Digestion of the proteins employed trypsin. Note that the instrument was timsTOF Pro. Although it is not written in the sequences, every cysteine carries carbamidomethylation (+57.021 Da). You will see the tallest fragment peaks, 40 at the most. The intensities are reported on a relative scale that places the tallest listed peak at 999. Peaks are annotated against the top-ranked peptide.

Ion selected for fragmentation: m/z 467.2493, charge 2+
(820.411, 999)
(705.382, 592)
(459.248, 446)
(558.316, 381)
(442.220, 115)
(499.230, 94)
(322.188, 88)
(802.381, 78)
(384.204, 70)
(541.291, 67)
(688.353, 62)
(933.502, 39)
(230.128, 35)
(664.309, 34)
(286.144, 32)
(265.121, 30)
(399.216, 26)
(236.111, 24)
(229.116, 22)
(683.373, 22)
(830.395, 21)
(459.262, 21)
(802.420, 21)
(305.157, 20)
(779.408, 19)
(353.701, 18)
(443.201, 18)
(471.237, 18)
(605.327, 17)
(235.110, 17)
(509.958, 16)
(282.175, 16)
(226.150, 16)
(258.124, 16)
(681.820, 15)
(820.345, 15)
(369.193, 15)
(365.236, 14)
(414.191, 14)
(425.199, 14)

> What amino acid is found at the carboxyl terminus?
Arginine (R)

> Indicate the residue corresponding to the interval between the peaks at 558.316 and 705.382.
The gap comes to 147.066. The residue that fits is phenylalanine (F), residue mass 147.068.

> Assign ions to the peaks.
229.116 → b2
322.188 → y2
384.204 → internal FVH
442.220 → y3-NH3
459.248 → y3
499.230 → internal DFVH
541.291 → y4-NH3
558.316 → y4
688.353 → y5-NH3
705.382 → y5
820.411 → y6

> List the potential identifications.
1. IDFVHFR: 0.99

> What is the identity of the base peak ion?
m/z 820.411: y6, the last 6 residues (DFVHFR), charge 1+.

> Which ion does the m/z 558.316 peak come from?
The ion at m/z 558.316 is y4, corresponding to the last 4 residues (VHFR), charge 1+.

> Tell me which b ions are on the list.
b2.

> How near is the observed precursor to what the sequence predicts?
m/z calculated: 467.2507. Resulting error: -3.0 ppm.